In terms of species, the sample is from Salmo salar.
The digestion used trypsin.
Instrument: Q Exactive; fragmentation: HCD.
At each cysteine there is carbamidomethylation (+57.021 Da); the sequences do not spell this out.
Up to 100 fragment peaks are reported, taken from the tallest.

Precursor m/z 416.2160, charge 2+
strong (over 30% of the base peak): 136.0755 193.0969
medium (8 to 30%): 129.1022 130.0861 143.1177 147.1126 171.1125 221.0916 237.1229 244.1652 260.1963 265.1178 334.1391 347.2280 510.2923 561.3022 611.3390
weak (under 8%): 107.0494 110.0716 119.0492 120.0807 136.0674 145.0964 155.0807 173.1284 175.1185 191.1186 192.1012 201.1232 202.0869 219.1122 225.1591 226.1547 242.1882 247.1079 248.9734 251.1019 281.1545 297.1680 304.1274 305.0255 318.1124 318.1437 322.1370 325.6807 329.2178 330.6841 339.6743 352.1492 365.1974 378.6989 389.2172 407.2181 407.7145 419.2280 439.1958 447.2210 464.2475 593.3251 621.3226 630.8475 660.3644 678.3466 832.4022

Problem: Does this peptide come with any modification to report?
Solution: No, there is none to report.

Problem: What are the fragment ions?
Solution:
- 129.1022: y1-H2O
- 130.0861: y1-NH3
- 136.0755: immonium Y
- 147.1126: y1
- 173.1284: int. SL-CO
- 193.0969: a2
- 201.1232: int. SL
- 221.0916: b2
- 237.1229: int. YT-CO
- 242.1882: y2-H2O
- 247.1079: int. YT-H2O
- 251.1019: int. YS
- 260.1963: y2
- 265.1178: int. YT
- 297.1680: y5-H2O++
- 304.1274: b3-H2O
- 322.1370: b3
- 329.2178: y3-H2O
- 334.1391: int. TYS-H2O
- 347.2280: y3
- 352.1492: int. TYS
- 378.6989: y6-H2O++
- 510.2923: y4
- 593.3251: y5-H2O
- 611.3390: y5

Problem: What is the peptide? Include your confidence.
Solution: GYTYSLK (prob. 0.99)

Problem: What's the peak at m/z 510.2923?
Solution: m/z 510.2923 is labelled y4, which refers to the last 4 residues (YSLK), charge 1+.

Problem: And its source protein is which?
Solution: Microfibril-associated glycoprotein 4-like isoform X1 (LOC106591053, A0A1S3QCJ5), residues 219 to 225.

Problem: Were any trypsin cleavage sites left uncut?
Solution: Missed cleavages: none.